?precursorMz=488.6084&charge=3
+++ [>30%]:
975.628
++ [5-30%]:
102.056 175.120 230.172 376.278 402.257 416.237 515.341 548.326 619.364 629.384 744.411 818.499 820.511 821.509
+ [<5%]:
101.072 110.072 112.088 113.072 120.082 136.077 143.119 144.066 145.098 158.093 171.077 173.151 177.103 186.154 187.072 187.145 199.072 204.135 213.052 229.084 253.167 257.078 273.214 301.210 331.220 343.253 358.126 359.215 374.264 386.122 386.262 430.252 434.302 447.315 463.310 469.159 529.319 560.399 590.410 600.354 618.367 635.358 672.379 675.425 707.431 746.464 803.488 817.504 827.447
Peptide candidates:
1) [TMT6plex]-TALNDTADGK[TMT6plex] - 0.99
Elemental formula: C56[13C]8H108N14[15N]2O22; Calculated mass: 1462.8033 Da; Error: +0.0 ppm; Intensity explained: 32%; Bond coverage: 8 of 9; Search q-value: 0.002; Measured neutral mass: 1462.803 Da
Interpreted peaks: 230.172 [cleaved tag] | 331.220 [b1+] | 374.264 [a2+] | 376.278 [y1+] | 402.257 [b2+] | 515.341 [b3+] | 548.326 [y3+] | 619.364 [y4+] | 629.384 [b4+] | 744.411 [b5+] | 827.447 [b6-H2O+]

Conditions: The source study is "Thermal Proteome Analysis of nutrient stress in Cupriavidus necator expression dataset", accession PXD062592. Source organism: Cupriavidus necator H16. Sample details: strain: H16; material: cells. The digestion used trypsin. The experiment used Q Exactive as its mass spectrometer. These are deconvoluted peaks, so an ion of higher charge, the precursor included, can appear at its 1+ m/z.